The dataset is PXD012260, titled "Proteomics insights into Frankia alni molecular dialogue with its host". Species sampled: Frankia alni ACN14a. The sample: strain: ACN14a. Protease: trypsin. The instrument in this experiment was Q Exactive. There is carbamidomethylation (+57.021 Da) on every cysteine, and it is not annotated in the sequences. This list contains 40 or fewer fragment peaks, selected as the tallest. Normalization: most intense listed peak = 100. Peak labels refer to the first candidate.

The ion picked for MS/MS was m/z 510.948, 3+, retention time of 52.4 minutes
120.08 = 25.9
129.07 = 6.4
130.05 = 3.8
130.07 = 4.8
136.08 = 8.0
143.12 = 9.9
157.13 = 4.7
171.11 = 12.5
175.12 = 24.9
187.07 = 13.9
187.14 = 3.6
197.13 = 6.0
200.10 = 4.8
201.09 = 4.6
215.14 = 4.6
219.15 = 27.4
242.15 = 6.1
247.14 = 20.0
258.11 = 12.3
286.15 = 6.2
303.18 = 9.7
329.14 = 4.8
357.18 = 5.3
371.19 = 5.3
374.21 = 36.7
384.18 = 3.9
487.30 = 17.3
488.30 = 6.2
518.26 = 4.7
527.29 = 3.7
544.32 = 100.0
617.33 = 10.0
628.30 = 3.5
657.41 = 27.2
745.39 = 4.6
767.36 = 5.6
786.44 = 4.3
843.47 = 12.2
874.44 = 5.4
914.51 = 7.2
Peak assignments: 120.08 Imm-F; 129.07 internal GA; 143.12 internal LG-CO; 171.11 internal LG; 175.12 y1+; 187.07 internal GE; 200.10 internal AQ; 201.09 internal AE; 219.15 a2+; 242.15 internal LGA; 247.14 b2+; 258.11 internal GAE; 286.15 y2-NH3+; 303.18 y2+; 329.14 internal GAEA; 371.19 internal LGAE; 374.21 y3+; 487.30 y4+; 527.29 y5-NH3+; 544.32 y5+; 617.33 b6+; 657.41 y6+; 745.39 b8+; 786.44 y7+; 843.47 y8+; 874.44 b9+; 914.51 y9+
Plausible peptides: {"VFLGAEAGELGLAQR": "secure"}
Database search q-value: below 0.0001
Source protein: Acyl-CoA hydratase (FRAAL0884, Q0RSB3)
Order not fixed by the main ion series: V1-F2, L3-E6